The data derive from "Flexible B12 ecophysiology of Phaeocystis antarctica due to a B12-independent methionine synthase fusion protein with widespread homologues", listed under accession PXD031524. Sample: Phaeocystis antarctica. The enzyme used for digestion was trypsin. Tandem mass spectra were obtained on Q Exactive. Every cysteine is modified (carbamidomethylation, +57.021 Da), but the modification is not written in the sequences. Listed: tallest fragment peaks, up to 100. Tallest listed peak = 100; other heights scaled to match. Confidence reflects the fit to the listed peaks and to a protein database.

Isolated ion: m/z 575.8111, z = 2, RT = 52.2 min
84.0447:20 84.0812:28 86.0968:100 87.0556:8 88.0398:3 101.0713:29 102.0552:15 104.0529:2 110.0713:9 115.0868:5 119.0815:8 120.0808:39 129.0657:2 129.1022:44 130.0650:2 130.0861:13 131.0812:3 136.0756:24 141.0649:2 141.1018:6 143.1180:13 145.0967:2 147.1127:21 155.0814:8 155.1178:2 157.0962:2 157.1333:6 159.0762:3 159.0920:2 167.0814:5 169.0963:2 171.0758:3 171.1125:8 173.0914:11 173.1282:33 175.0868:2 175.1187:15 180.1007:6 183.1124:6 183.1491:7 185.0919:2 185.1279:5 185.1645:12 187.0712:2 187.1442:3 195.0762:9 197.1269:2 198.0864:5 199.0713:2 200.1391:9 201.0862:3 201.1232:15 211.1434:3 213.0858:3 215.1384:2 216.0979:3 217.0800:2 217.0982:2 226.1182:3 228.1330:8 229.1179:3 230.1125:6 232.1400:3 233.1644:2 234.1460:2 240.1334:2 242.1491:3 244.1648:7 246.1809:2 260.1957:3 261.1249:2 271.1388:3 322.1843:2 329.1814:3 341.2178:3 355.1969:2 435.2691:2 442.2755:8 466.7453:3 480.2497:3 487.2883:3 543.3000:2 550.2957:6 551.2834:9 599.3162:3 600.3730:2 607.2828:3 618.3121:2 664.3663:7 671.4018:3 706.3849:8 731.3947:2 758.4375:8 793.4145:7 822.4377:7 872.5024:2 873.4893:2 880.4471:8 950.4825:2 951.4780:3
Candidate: SLQSAIASM[+15.9949]VK (very strong)
PTMs: oxidation on M9 | Formula: C48H87N13O17S | Mass error: +1.1 ppm | Intensity explained: 47% | Bond coverage: 7 of 10 | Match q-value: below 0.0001 | Protein match: Uncharacterized protein (PANT1444_LOCUS3472, A0A7S0E3T2) | Location: 30-40 | Taxon: Phaeocystis antarctica | Neutral mass: 1149.608 Da | Order not shown by the fragments: S1-L2, S4-A5, S8-M9
Fragment ions: 147.1127 (y1 +K), 246.1809 (y2 +V), 480.2497 (y4 +SM[+15.9949]), 551.2834 (y5 +A), 664.3663 (y6 +I), 822.4377 (y8 +SA), 201.1232 (b2 +SL), 329.1814 (b3 +Q), 129.1022 (y1-H2O), 130.0861 (y1-NH3), 487.2883 (y5-CH4SO), 600.3730 (y6-CH4SO), 758.4375 (y8-CH4SO), 466.7453 (y9-H2O++), 183.1124 (b2-H2O), 173.1282 (a2), 84.0447 (immonium Q-NH3), 84.0812 (immonium K-NH3), 86.0968 (immonium L/I), 101.0713 (immonium Q), 104.0529 (immonium M)
Likely also present: EAASSGVDIFR/2 at m/z 576.29, with 175.1187 (y1), 201.0862 (b2), 322.1843 (y2), 435.2691 (y3), 550.2957 (y4), 706.3849 (y6), 793.4145 (y7), 880.4471 (y8)